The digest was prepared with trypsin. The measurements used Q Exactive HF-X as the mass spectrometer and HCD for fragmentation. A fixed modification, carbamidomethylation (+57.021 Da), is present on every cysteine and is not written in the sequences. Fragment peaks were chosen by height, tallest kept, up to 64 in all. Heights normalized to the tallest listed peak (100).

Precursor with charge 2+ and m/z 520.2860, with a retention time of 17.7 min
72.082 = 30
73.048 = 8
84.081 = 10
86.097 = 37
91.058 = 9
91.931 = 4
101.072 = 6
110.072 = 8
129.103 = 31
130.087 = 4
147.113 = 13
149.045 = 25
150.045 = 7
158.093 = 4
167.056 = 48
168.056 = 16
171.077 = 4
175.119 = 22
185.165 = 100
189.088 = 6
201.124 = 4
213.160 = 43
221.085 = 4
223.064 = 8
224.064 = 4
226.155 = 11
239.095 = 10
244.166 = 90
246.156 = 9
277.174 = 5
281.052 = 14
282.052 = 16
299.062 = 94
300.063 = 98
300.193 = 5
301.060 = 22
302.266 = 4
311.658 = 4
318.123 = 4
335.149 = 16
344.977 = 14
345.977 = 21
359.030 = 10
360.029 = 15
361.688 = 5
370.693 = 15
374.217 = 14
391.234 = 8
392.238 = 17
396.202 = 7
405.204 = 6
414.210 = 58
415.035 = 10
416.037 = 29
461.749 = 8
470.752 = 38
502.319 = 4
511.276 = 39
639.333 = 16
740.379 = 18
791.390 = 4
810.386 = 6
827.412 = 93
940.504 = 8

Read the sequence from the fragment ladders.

The precursor ion at m/z 520.2860 carries charge 2+, so its neutral mass is 1038.557 Da.

y ions: C-terminus first, starting mass water plus a proton (19.018):
y1 175.119: +156.101 = R
y2 246.156: +71.037 = A
y3 374.217: +128.061 = Q
y4 511.276: +137.059 = H
y5 639.333: +128.057 = Q
y6 740.379: +101.046 = T
y7 827.412: +87.033 = S
y8 940.504: +113.092 = L/I
From: last y ion; to: whole peptide (MH+); difference: 99.06 = V

b series, N-terminal end first, starting from the mass of a proton (1.007):
b2 213.160: +212.153 = a gap, perhaps L/I + V
b3 300.193: +87.033 = S

Peptide matched to the spectrum: VLSTQHQAR, computed mass 1038.557 Da. The steps do not tell L from I, so the letters chosen there are not shown by the ladders.

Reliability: almost certain
What each peak is: 72.082 = V immonium, 86.097 = L/I immonium, 101.072 = Q immonium, 110.072 = H immonium, 158.093 = y1-NH3, 171.077 = int. ST-H2O, 175.119 = y1, 185.165 = a2, 189.088 = int. ST, 201.124 = int. LS, 213.160 = b2, 246.156 = y2, 300.193 = b3, 311.658 = y5-NH3 2+, 361.688 = y6-H2O 2+, 370.693 = y6 2+, 374.217 = y3, 405.204 = y7-H2O 2+, 414.210 = y7 2+, 461.749 = y8-H2O 2+, 470.752 = y8 2+, 511.276 = y4, 639.333 = y5, 740.379 = y6, 810.386 = y7-NH3, 827.412 = y7, 940.504 = y8